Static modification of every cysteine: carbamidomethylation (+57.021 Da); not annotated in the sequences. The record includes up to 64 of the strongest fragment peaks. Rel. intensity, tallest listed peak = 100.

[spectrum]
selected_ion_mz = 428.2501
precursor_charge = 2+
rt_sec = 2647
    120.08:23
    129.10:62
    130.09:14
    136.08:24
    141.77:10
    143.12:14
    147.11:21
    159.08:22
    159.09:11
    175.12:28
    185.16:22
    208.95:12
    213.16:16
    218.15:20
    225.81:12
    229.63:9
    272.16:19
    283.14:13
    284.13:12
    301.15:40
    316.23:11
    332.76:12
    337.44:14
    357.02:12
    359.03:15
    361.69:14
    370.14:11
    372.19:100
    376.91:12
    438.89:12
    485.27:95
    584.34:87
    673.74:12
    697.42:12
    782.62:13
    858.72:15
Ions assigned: 147.11 = y1+ +K, 301.15 = y3+ +N[Ammonia-loss]G, 372.19 = y4+ +A, 485.27 = y5+ +L, 584.34 = y6+ +V, 697.42 = y7+ +I, 159.08 = b2+ +TG, 272.16 = b3+ +I, 129.10 = y1-H2O+, 130.09 = y1-NH3+, 284.13 = y3-NH3+, 185.16 = internal IV-CO, 213.16 = internal IV
Suggested sequence: TGIVLAN[Ammonia-loss]GK - 75%; or another sequence or form - 25%

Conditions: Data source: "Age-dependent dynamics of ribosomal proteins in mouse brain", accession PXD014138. The biological source of the sample is Mus musculus. The peptides result from digestion with trypsin. Acquisition was done on Orbitrap Fusion.